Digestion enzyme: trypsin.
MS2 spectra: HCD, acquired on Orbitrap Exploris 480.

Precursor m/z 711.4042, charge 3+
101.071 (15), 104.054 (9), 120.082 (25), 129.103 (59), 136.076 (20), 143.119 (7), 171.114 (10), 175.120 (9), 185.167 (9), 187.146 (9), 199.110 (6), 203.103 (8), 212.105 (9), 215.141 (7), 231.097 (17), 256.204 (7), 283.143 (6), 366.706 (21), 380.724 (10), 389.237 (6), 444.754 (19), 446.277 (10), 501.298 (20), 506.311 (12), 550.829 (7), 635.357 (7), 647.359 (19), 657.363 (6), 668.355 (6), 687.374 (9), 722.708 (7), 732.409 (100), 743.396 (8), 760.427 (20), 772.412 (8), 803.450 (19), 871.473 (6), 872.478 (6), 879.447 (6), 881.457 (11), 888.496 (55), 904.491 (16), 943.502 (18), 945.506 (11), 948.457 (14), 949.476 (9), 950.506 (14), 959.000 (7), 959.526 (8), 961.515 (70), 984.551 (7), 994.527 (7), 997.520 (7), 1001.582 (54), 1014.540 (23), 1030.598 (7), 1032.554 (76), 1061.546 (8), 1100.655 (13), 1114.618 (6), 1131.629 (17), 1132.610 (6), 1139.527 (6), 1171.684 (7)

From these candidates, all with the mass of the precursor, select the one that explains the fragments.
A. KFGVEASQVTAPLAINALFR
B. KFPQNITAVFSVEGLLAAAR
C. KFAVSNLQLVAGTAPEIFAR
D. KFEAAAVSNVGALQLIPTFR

C fits best. The matched b and y ions number 2 for A, 1 for B, 21 for C and 1 for D.

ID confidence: very strong, 99%
Interpreted peaks:
  101.071 imm Q
  120.082 imm F
  143.119 AV-CO internal
  171.114 AV internal
  175.120 y1
  366.706 y6++
  380.724 b7++
  444.754 b8++
  446.277 b4
  501.298 b9++
  506.311 y4
  550.829 b10++
  635.357 y5
  647.359 b6
  732.409 y6
  760.427 b7
  803.450 y7
  871.473 b8-NH3
  872.478 b8-NH3 M+1
  888.496 b8
  904.491 y8
  943.502 y9-H2O
  961.515 y9
  984.551 b9-NH3
  1001.582 b9
  1014.540 y10-H2O
  1032.554 y10
  1100.655 b10
  1114.618 y11-NH3
  1131.629 y11
  1171.684 b11